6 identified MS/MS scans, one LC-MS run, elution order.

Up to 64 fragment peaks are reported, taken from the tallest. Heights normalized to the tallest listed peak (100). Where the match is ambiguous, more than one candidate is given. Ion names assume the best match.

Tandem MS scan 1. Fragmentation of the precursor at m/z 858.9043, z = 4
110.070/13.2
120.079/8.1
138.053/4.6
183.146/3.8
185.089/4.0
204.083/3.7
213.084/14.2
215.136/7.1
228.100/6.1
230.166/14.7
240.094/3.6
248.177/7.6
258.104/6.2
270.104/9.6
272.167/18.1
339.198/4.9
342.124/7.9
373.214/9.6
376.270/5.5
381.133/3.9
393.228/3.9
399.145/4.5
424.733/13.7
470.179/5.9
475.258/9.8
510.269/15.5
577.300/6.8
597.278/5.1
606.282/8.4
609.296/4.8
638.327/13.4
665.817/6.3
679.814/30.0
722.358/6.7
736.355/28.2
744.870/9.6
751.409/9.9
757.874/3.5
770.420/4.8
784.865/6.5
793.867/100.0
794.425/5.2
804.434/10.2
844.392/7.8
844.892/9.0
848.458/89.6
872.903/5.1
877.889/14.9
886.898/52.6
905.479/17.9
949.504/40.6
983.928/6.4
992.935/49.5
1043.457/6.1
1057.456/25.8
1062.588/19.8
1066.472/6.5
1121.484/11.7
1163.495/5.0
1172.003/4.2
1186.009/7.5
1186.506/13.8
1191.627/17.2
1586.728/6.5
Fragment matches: b11 2+ (793.87) | y7 (848.46) | b13 2+ (886.90) | b15 2+ (992.94) | y8 (949.50) | b9 2+ (679.81) | b10 2+ (736.36) | b16 2+ (1057.46) | y9 (1062.59) | y2 (272.17) | y10 (1191.63) | y4 (510.27) | b13-H2O 2+ (877.89) | tag ion (230.17) | PN[+0.9840] internal (213.08) | b18 2+ isotope (1186.51) | y7 2+ (424.73) | y5 (638.33) | H immonium (110.07) | b17 2+ (1121.48) | y6 (751.41) | y8 2+ (475.26) | GPN[+0.9840] internal (270.10) | y3 (373.21) | b8 2+ (606.28) | F immonium (120.08) | PN[+0.9840]E internal (342.12) | b18 2+ (1186.01) | IT internal (215.14) | PLQHT internal (577.30) | b11-H2O 2+ (784.87) | b11 (1586.73) | b15-H2O 2+ (983.93) | EQ internal (258.10) | PN[+0.9840]EQ internal (470.18) | b8-H2O 2+ (597.28) | PLQ internal (339.20) | b3 (609.30) | DEGP internal (399.15) | PN[+0.9840]-CO internal (185.09) | b1 (393.23) | EQ-H2O internal (240.09)
Best hit: [+229.1629]-YSEERESTFLDEGPN[+0.9840]EQEITPLQHTPR
Certainty: almost certain
Elemental formula: C145[13C]4H227N38[15N]O54; Calculated monoisotopic mass: 3431.6320 Da; Order taken from the database: S2-E3, E4-T8, E12-G13, P14-N15, P26-R27

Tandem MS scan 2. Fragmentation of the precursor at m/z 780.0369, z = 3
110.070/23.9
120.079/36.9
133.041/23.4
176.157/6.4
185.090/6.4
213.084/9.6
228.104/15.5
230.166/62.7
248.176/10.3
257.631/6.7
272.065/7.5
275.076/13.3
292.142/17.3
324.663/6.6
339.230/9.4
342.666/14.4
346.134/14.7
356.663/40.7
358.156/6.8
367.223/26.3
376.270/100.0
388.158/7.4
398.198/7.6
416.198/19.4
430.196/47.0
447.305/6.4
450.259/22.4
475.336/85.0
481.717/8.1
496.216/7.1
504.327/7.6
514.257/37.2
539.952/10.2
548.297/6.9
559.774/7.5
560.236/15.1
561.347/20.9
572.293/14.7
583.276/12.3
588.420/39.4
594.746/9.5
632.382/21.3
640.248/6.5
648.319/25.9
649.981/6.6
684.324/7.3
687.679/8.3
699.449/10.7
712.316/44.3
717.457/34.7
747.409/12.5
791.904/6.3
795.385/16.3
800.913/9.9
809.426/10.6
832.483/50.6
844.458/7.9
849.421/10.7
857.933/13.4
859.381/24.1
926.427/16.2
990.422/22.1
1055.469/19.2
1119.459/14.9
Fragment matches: y1 (376.27) | y2 (475.34) | tag ion (230.17) | y5 (832.48) | b5 2+ (430.20) | b4 (712.32) | b4 2+ (356.66) | y3 (588.42) | b2 (514.26) | F immonium (120.08) | y4 (717.46) | b1 (367.22) | b4-CH4SO (648.32) | b5 (859.38) | H immonium (110.07) | C(cam) immonium (133.04) | b2-CH4SO (450.26) | b6 (990.42) | b7-CH4SO (1055.47) | b3 2+ (292.14) | b5-CH4SO (795.39) | b6-CH4SO (926.43) | b7 2+ (560.24) | b7 (1119.46) | S[-18.0106]EF internal (346.13) | C[+57.0215]N internal (275.08) | b3 (583.28) | y4-H2O (699.45) | a1 (339.23) | C[+57.0215]NL internal (388.16) | a4 (684.32) | LDE internal (358.16) | b2 2+ (257.63) | b8 2+ (640.25)
Best hit: [+229.1629]-HM[+15.9949]S[-18.0106]EFMEC[+57.0215]NLDELVK[+229.1629]
Certainty: highly likely
Elemental formula: C95[13C]8H162N22[15N]2O31S3; Calculated monoisotopic mass: 2337.1209 Da; Order taken from the database: N9-L10

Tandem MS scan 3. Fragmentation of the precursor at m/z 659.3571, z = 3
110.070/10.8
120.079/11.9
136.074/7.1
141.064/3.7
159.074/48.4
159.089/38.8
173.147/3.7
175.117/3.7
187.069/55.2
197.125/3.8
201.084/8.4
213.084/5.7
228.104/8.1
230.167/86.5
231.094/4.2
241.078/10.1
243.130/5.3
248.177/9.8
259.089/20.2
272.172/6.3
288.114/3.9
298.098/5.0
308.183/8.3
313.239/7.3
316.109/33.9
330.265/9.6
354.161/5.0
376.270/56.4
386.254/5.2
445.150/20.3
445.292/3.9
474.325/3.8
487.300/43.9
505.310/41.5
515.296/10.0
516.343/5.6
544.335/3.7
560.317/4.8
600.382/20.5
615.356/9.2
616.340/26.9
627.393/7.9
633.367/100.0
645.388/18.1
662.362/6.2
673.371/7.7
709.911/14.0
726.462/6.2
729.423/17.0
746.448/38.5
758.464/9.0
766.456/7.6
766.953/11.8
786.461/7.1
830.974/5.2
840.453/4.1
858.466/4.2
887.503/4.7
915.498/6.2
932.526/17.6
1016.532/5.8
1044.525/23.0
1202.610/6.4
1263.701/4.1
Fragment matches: y3 (633.37) | tag ion (230.17) | y1 (376.27) | b2 (187.07) | a2 (159.07) | y2-H2O (487.30) | y2 (505.31) | W immonium (159.09) | y4 (746.45) | b3 (316.11) | y3-NH3 (616.34) | b7 (1044.53) | LEK[+229.1629] internal (600.38) | b4 (445.15) | EE internal (259.09) | y6 2+ (645.39) | y5 (932.53) | y4-NH3 (729.42) | y7 2+ (709.91) | y8 2+ isotope (766.95) | EE-H2O internal (241.08) | y3-H2O (615.36) | AE internal (201.08) | y3-H2O 2+ (308.18) | y8 2+ (766.46) | LEK[+229.1629]W internal (786.46) | y5-NH3 (915.50) | a7 (1016.53) | K[+229.1629]W-CO internal (516.34) | EL internal (243.13) | y9 2+ (830.97) | b3-H2O (298.10) | EE-CO internal (231.09) | a3 (288.11) | K[+229.1629]W internal (544.34)
Best hit: DAEELEK[+229.1629]WIQEK[+229.1629]
Certainty: almost certain
Elemental formula: C83[13C]8H144N18[15N]2O28; Calculated monoisotopic mass: 1975.0668 Da; Order taken from the database: D1-A2

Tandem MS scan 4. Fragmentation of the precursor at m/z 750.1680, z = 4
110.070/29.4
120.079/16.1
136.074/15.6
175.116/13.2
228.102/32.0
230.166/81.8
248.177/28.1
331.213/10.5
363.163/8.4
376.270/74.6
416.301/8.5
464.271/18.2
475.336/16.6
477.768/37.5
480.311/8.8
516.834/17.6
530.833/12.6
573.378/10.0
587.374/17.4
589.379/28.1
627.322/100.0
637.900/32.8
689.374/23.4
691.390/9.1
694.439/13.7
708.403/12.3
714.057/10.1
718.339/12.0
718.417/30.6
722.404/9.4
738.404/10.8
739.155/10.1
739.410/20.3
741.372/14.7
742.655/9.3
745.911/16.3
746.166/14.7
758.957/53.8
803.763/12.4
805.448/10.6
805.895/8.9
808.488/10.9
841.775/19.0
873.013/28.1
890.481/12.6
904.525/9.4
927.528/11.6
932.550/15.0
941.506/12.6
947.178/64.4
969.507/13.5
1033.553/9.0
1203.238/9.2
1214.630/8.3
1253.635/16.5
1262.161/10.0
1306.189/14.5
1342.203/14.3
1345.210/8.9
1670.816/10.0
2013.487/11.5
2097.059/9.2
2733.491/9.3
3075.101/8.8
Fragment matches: y9 2+ (627.32) | tag ion (230.17) | y1 (376.27) | b10 2+ (758.96) | b8 2+ (637.90) | y4 (718.42) | y3 (589.38) | b12 2+ (873.01) | b7 2+ (587.37) | y2 (475.34) | y9 (1253.64) | precursor-NH3 4+ (745.91) | y6 (932.55) | y11 2+ (741.37) | precursor-NH3 4+ isotope (746.17) | b9 2+ (694.44) | y15 2+ (969.51) | b6 2+ (530.83) | b11 2+ (808.49) | b1 (331.21) | b19 2+ (1262.16) | b15 2+ (1033.55) | y12 2+ (805.90) | b5 2+ (480.31) | a2 (416.30)
Best hit: [+229.1629]-TLTGK[+229.1629]TITLEVEPSDTIENVK[+229.1629] with a sodium ion in place of a proton (+21.982 Da); the site is not settled
Certainty: highly likely

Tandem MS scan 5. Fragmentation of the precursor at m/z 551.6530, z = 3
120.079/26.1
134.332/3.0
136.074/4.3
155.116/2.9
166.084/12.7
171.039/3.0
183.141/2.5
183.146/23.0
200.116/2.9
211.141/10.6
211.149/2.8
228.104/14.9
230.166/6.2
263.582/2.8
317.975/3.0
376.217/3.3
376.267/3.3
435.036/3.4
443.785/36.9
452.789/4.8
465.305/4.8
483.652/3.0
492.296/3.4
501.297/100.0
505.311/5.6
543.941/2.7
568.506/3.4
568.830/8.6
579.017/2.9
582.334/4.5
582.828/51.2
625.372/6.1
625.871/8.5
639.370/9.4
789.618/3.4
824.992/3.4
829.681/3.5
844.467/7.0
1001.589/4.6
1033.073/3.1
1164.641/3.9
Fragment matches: b5 2+ (501.30) | b6 2+ (582.83) | b4 2+ (443.79) | F immonium (120.08) | IP-CO internal (183.15) | y1 (166.08) | IP internal (211.14) | b7 2+ (639.37) | tag ion (230.17) | b5 (1001.59) | Y immonium (136.07) | b6 (1164.64) | b5-H2O 2+ (492.30) | y3 (376.22)
Best hit: [+229.1629]-AK[+229.1629]IDN[+0.9840]YIPIF
Certainty: almost certain
Elemental formula: C74[13C]8H127N13[15N]2O20; Calculated monoisotopic mass: 1651.9591 Da; Order taken from the database: A1-D4, P8-I9

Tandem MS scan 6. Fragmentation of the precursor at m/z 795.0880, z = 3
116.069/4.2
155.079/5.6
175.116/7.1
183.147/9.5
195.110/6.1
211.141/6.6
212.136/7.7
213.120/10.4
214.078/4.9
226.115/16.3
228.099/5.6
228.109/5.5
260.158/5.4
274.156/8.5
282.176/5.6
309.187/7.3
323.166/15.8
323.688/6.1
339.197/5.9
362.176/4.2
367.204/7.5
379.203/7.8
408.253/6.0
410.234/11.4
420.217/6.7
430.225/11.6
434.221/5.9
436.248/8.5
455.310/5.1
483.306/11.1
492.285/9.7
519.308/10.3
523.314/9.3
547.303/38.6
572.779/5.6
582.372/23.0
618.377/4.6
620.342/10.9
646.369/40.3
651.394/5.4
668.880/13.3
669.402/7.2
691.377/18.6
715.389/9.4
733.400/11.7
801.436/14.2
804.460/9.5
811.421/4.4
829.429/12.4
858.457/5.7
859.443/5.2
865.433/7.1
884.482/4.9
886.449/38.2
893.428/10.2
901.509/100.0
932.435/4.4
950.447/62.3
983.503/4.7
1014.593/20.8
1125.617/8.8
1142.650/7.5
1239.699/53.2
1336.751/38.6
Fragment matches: y8 (901.51) | b7 (950.45) | y11 (1239.70) | b4 (646.37) | y12 (1336.75) | b3 (547.30) | b7-CH4SO (886.45) | b4-CH4SO (582.37) | y9 (1014.59) | y6 (691.38) | PQ internal (226.12) | PPQ internal (323.17) | y12 2+ (668.88) | b6-CH4SO (829.43) | b5 (733.40) | PLAQ internal (410.23) | b3-CH4SO (483.31) | y5 (620.34) | a3 (519.31) | b6 (893.43) | y4 (492.29) | LP-CO internal (183.15) | y7 (804.46) | b5-H2O (715.39) | PLAQI internal (523.31) | y10-NH3 (1125.62) | PPQL internal (436.25) | y3 (379.20) | y10 (1142.65) | b5-CH4SO (669.40) | y1 (175.12) | a6 (865.43) | PPPQ internal (420.22) | LP internal (211.14) | PP internal (195.11) | PQL internal (339.20) | b2 (434.22) | PLA internal (282.18) | GP internal (155.08) | y8-NH3 (884.48) | b8-CH4SO (983.50) | a4 (618.38) | b7-H2O (932.44) | y3-NH3 (362.18)
Best hit: [+229.1629]-M[+15.9949]GLVSC[+57.0215]GPPPQLPLAQIFGR
Certainty: almost certain
Elemental formula: C104[13C]4H176N27[15N]O28S2; Calculated monoisotopic mass: 2382.2755 Da; Order taken from the database: M1-G2, F18-G19

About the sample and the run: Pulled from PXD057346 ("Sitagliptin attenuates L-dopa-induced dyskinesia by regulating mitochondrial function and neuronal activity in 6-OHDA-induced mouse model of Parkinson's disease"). Organism(s): Mus musculus. Experimental condition: run type: fraction series; material: striatum; mixed conditions: vehicle + L-dopa and sitagliptin + L-dopa; fraction: fraction 05. Digestion of the proteins employed trypsin. Fragment spectra were generated by HCD and measured on Orbitrap Exploris 240.